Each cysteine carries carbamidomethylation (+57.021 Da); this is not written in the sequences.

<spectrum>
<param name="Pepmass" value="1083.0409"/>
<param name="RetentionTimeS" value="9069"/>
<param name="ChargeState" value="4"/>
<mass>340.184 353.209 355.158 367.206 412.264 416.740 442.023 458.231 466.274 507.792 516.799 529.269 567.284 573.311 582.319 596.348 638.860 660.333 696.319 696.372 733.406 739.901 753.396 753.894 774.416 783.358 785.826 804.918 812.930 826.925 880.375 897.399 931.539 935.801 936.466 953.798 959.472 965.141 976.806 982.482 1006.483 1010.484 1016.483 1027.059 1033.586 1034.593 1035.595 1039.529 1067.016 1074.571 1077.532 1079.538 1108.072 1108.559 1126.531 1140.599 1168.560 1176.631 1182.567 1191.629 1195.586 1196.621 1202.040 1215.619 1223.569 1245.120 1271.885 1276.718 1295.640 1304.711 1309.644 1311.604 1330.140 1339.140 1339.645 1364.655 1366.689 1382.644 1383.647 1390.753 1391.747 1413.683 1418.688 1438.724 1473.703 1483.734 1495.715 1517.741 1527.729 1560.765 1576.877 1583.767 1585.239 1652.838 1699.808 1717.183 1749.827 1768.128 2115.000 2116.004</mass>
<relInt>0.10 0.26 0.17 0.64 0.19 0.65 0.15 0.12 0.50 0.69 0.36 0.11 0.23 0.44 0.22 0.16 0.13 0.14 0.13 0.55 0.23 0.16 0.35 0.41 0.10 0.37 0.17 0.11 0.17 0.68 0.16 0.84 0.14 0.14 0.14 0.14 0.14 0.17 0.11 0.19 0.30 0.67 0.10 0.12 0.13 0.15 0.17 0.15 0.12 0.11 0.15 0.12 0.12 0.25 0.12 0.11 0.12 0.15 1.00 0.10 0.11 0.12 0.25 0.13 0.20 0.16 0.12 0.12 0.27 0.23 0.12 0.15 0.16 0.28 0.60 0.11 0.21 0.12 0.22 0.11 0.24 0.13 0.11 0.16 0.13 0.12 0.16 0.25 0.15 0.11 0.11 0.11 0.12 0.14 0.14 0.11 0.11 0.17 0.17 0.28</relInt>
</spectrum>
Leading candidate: RAALPSHVVTMLDNFPTNLHPMSQFSAAITALNSESSFAR, confident, 99%
Mods: none; Source protein: Citrate synthase (CS, A0A0B4KJH3); Neutral mass: 4328.134 Da; Residues the ladder does not order: R1-L4, P5-S6, P16-L19, P21-F25, S26-A27, T30-A31, S36-R40
Assignments: [(567.284, "y5"), (696.319, "y6"), (783.358, "y7"), (897.399, "y8"), (1010.484, "y9"), (1182.567, "y11"), (1295.640, "y12"), (1366.689, "y13"), (2115.000, "y20"), (1126.531, "y21²⁺"), (1339.140, "y25²⁺"), (1583.767, "y29²⁺"), (1699.808, "y31²⁺"), (412.264, "b4"), (596.348, "b6"), (733.406, "b7"), (367.206, "b7²⁺"), (416.740, "b8²⁺"), (931.539, "b9"), (466.274, "b9²⁺"), (516.799, "b10²⁺"), (582.319, "b11²⁺"), (1276.718, "b12"), (638.860, "b12²⁺"), (1391.747, "b13"), (696.372, "b13²⁺"), (753.396, "b14²⁺"), (1652.838, "b15"), (826.925, "b15²⁺"), (1039.529, "b19²⁺"), (1108.072, "b20²⁺"), (935.801, "b25³⁺"), (1517.741, "b28²⁺"), (880.375, "y8-NH3"), (1330.140, "y25-H2O²⁺"), (507.792, "b10-H2O²⁺"), (573.311, "b11-H2O²⁺"), (1473.703, "b27-NH3²⁺"), (753.894, "b14²⁺ isotope"), (1339.645, "y25²⁺ isotope"), (2116.004, "y20 isotope")]

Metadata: The origin of the sample is Sparus aurata. Recorded for this sample: material: skin mucus; treatment: hypoxia. Digestion enzyme: trypsin. Source instrument: Q Exactive.